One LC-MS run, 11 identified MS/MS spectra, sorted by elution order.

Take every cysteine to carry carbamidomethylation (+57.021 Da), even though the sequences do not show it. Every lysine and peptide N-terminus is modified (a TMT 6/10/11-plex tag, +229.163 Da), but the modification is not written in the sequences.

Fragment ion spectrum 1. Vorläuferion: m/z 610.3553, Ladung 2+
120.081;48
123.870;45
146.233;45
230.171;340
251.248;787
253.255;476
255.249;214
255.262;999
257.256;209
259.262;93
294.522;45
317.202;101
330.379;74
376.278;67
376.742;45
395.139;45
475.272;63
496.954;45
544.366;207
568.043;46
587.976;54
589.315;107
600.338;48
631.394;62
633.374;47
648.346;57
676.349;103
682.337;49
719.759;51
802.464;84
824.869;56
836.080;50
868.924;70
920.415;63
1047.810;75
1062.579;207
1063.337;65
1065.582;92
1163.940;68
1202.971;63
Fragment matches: 376.278 y1 +K, 544.366 y3 +PA, 631.394 y4 +S, 802.464 y6 +GN, 317.202 b1 +S, 475.272 b3 +TG, 589.315 b4 +N, 676.349 b5 +S, 230.171 tag ion
First choice: STGNSPAK
Certainty: good
Modifications: only the fixed ones
Precursor neutral mass: 1218.696 Da

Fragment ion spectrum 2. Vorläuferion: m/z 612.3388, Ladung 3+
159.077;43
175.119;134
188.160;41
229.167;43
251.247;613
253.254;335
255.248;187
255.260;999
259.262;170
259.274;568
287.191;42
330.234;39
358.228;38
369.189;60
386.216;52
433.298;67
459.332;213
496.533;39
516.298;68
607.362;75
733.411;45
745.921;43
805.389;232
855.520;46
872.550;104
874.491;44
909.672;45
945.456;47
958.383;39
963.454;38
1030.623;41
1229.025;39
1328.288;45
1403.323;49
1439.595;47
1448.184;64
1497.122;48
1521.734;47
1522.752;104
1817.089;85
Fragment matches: 175.119 y1 +R, 872.550 y6, 1030.623 y8 +AS, 287.191 b1 +G, 358.228 b2 +A, 516.298 b4 +SA, 805.389 b7 +SSD, 963.454 b9 +AS, 855.520 y6-NH3, 330.234 a2
First choice: GASASSDASPAKATR
Certainty: good
Modifications: only the fixed ones
Precursor neutral mass: 1833.995 Da

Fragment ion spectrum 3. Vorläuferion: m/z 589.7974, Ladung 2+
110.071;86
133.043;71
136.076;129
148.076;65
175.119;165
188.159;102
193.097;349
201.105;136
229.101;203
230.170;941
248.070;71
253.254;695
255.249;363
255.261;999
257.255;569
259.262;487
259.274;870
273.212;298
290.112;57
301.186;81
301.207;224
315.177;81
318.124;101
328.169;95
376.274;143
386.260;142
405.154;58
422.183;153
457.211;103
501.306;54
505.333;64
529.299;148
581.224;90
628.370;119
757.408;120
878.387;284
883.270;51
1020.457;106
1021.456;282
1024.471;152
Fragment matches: 175.119 y1 +R, 422.183 y3 +SC, 878.387 y7, 301.207 b1 +A, 529.299 b3 +PM, 628.370 b4 +V, 757.408 b5 +E, 318.124 y2-NH3, 405.154 y3-NH3, 273.212 a1, 501.306 a3, 133.043 immonium C(cam), 230.170 tag ion
First choice: APMVESCR
Certainty: firm
Modifications: only the fixed ones
Precursor neutral mass: 1177.580 Da

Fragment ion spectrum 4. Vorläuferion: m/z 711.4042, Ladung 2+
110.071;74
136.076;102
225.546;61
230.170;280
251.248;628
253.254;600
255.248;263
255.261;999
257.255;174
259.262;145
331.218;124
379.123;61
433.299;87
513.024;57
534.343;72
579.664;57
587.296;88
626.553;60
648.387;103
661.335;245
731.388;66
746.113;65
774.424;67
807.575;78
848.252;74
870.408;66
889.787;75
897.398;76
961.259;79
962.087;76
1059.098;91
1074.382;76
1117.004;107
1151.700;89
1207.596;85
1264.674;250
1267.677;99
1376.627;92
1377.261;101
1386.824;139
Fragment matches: 433.299 y2 +GK, 534.343 y3 +T, 648.387 y4 +N, 331.218 b1 +T, 661.335 b4 +QSD, 774.424 b5 +L, 230.170 tag ion
First choice: TQSDLNTGK
Certainty: good
Modifications: only the fixed ones
Precursor neutral mass: 1420.794 Da

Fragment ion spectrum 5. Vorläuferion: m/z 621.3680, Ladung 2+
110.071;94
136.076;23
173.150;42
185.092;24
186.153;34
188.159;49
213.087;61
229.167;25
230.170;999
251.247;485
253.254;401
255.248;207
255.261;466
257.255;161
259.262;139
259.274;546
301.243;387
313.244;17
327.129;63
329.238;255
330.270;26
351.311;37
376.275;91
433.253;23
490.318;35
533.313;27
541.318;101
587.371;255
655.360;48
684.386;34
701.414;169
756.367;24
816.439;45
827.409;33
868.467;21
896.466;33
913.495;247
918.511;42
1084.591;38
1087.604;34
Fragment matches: 376.275 y1 +K, 490.318 y2 +N, 587.371 y3 +P, 701.414 y4 +N, 816.439 y5 +D, 913.495 y6 +P, 329.238 b1 +V, 541.318 b3 +PD, 655.360 b4 +N, 684.386 y4-NH3, 896.466 y6-NH3, 301.243 a1, 327.129 int(PDN), 230.170 tag ion
First choice: VPDNPNK
Certainty: firm
Modifications: only the fixed ones
Precursor neutral mass: 1240.721 Da

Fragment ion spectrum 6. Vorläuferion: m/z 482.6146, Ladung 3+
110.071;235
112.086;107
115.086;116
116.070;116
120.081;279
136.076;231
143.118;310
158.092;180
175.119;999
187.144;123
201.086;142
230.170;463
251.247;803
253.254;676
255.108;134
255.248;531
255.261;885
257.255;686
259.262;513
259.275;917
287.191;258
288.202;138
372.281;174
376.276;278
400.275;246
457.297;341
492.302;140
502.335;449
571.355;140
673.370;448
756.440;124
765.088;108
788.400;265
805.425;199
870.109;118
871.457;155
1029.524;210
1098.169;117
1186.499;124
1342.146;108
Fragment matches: 175.119 y1 +R, 288.202 y2 +I, 502.335 y4 +TL, 287.191 b1 +G, 400.275 b2 +L, 457.297 b3 +G, 673.370 b5 +TD, 788.400 b6 +D, 158.092 y1-NH3, 756.440 y6-NH3, 871.457 y7-NH3, 1029.524 y9-NH3, 372.281 a2, 112.086 immonium R-NH3, 230.170 tag ion
First choice: GLGTDDRTLIR
Certainty: firm
Modifications: only the fixed ones
Precursor neutral mass: 1444.822 Da

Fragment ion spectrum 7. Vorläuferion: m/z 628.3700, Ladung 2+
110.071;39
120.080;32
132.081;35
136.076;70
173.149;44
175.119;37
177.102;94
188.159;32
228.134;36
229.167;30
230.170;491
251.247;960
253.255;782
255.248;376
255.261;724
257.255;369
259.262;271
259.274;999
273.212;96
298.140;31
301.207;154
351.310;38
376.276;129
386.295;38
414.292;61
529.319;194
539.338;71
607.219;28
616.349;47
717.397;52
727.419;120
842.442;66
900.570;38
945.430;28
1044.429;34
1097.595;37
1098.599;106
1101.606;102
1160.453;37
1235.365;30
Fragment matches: 376.276 y1 +K, 539.338 y2 +Y, 727.419 y4 +ST, 842.442 y5 +D, 301.207 b1 +A, 414.292 b2 +I, 529.319 b3 +D, 616.349 b4 +S, 717.397 b5 +T, 273.212 a1, 386.295 a2, 136.076 immonium Y, 230.170 tag ion
First choice: AIDSTYK
Certainty: firm
Modifications: only the fixed ones
Precursor neutral mass: 1254.725 Da

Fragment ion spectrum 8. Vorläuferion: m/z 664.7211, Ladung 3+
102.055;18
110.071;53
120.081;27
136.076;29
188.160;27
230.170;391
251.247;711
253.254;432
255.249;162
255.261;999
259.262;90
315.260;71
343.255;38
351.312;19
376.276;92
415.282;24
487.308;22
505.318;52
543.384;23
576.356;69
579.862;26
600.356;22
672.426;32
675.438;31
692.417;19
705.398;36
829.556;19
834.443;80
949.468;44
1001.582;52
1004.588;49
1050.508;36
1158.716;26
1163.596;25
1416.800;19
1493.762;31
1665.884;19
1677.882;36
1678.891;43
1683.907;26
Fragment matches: 376.276 y1 +K, 505.318 y2 +E, 576.356 y3 +A, 705.398 y4 +E, 834.443 y5 +E, 949.468 y6 +D, 1050.508 y7 +T, 1163.596 y8 +I, 343.255 b1 +I, 829.556 b3 +KE, 415.282 b3²⁺, 1158.716 b6 +ITD, 579.862 b6²⁺, 1416.800 b8 +EE, 487.308 y2-H2O, 315.260 a1, 102.055 immonium E, 230.170 tag ion
First choice: IKEITDEEAEK
Certainty: firm
Modifications: only the fixed ones
Precursor neutral mass: 1991.141 Da

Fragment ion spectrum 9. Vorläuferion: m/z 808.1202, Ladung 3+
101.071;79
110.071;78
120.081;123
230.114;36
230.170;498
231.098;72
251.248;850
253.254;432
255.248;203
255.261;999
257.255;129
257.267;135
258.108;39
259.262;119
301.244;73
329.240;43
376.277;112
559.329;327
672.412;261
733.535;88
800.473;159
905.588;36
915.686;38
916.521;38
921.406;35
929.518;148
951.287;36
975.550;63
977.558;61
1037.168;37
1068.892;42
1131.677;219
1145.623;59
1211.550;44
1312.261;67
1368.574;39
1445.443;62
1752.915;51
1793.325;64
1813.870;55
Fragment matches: 376.277 y1 +K, 733.535 y2 +K, 905.588 y4 +GD, 1131.677 y6 +PE, 329.240 b1 +V, 559.329 b3 +TE, 672.412 b4 +I, 800.473 b5 +Q, 929.518 b6 +E, 301.244 a1, 101.071 immonium Q, 120.081 immonium F, 230.170 tag ion
First choice: VTEIQETNFPEGDKK
Certainty: firm
Modifications: only the fixed ones
Precursor neutral mass: 2421.339 Da

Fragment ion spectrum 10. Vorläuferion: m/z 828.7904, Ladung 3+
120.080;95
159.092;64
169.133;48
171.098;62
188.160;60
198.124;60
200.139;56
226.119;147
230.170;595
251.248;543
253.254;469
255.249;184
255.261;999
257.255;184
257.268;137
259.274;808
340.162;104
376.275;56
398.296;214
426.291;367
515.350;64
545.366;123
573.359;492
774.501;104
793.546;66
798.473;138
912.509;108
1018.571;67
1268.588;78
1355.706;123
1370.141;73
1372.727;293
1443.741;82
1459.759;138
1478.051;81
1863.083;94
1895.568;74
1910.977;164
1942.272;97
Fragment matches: 376.275 y1 +K, 774.501 y4 +ELR, 1018.571 y6 +ED, 1372.727 y9 +PEQ, 1459.759 y10 +S, 426.291 b2 +PV, 573.359 b3 +F, 798.473 b5 +PQ, 912.509 b6 +N, 515.350 y2-NH3, 1355.706 y9-NH3, 398.296 a2, 545.366 a3, 340.162 int(PQN), 120.080 immonium F, 230.170 tag ion
First choice: PVFPQNLSPEQEDELRK
Certainty: firm
Modifications: only the fixed ones
Precursor neutral mass: 2483.349 Da

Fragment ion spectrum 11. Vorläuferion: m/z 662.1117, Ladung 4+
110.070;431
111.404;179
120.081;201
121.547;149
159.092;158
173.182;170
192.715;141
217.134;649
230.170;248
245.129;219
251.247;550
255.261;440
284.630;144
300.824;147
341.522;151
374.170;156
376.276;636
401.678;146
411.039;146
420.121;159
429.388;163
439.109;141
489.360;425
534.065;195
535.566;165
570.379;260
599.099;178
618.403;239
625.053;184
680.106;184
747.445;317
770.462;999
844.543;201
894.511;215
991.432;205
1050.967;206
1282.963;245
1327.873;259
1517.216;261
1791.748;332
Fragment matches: 376.276 y1 +K, 489.360 y2 +L, 618.403 y3 +E, 747.445 y4 +E, 894.511 y5 +F, 570.379 b3 +QIV, 770.462 b5 +AE, 374.170 int(PFE), 110.070 immonium H, 120.081 immonium F, 230.170 tag ion
First choice: QIVAEHEFEAGTLPFEELK
Certainty: good
Modifications: only the fixed ones
Precursor neutral mass: 2644.418 Da

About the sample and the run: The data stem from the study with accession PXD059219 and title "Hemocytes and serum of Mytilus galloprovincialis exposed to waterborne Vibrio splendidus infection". The sample is from Mytilus galloprovincialis. Mediterranean mussels were challenged with waterborne Vibrio splendidus for 24 hours and hemolymph proteomes were compared with unchallenged controls. Hemocytes and serum were analysed separately, each as a TMT 10-plex of 5 control and 5 infected pools, fractionated into 8 high-pH fractions. Hemolymph pools centrifuged into hemocytes and serum; urea/thiourea/CHAPS lysis, acetone precipitation, TCEP/IAA, trypsin digestion; TMT-10plex labelling (5 control, 5 infected), high-pH reversed-phase fractionation into 8 fractions; nanoLC-MS/MS on LTQ-Orbitrap Elite. Conditions of this sample: run type: fraction series; material: hemocytes; tmt mix: 5 control and 5 Vibrio splendidus infected pools; fraction: high pH fraction 4. Proteins were proteolysed with trypsin. Instrument: LTQ Orbitrap Elite.